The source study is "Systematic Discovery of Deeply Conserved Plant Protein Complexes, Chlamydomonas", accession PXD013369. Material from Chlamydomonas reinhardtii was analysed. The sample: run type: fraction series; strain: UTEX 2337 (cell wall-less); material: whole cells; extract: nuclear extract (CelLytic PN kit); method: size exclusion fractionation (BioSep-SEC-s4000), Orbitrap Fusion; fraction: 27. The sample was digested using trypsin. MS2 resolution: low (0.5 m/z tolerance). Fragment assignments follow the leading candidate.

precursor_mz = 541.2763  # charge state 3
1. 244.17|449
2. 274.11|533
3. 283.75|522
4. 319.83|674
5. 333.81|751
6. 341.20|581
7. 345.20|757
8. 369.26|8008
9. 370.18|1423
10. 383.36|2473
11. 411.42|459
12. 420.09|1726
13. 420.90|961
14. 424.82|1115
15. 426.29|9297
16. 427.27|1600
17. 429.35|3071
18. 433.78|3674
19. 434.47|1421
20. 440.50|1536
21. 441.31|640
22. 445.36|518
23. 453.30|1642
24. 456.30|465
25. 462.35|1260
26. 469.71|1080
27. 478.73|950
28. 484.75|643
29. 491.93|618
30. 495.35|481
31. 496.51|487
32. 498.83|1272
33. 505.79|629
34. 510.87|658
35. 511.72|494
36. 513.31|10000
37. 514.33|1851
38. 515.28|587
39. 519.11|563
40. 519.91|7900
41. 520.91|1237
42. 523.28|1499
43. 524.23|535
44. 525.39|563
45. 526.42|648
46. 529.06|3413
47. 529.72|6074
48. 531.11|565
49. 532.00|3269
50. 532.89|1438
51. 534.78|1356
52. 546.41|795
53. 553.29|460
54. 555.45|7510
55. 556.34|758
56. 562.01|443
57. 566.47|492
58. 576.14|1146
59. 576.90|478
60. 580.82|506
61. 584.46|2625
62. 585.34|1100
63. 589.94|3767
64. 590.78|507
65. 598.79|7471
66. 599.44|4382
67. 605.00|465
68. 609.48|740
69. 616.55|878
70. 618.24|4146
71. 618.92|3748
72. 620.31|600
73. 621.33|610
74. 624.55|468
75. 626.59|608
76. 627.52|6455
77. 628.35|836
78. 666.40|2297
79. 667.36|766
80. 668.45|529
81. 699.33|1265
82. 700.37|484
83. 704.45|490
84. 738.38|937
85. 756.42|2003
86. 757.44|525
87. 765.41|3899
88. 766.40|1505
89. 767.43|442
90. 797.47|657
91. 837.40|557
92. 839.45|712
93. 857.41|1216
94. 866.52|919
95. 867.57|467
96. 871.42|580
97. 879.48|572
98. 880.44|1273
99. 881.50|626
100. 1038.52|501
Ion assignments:
345.20,b3
369.26,y3
370.18,y3 M+1
383.36,b7++
424.82,b8-H2O++
426.29,y4
427.27,y4 M+1
429.35,y9++
433.78,b8++
453.30,b9-H2O++
462.35,b9++
478.73,y10++
495.35,y5-H2O
513.31,y5
514.33,y5 M+1
519.91,b10++
553.29,b5
555.45,b11++
584.46,y6
585.34,y6 M+1
589.94,b12-H2O++
598.79,b12++
627.52,b13++
666.40,b6
667.36,b6 M+1
699.33,y7
700.37,y7 M+1
738.38,y8-H2O
756.42,y8
757.44,y8 M+1
765.41,b7
766.40,b7 M+1
857.41,y9
866.52,b8
867.57,b8 M+1
1038.52,b10
Top candidate: C(+57.02)AIHAIVTGDASGPPR
Confidence in the match: high, 99%
Close rivals: none close
PTMs: carbamidomethylation on C1 | Calculated mass: 1620.8042 Da | Error: +1.8 ppm | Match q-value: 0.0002 | Taxon: Chlamydomonas reinhardtii | Observed mass: 1620.807 Da | Order not fixed by the main ion series: C1-I3, H4-A5, P14-R16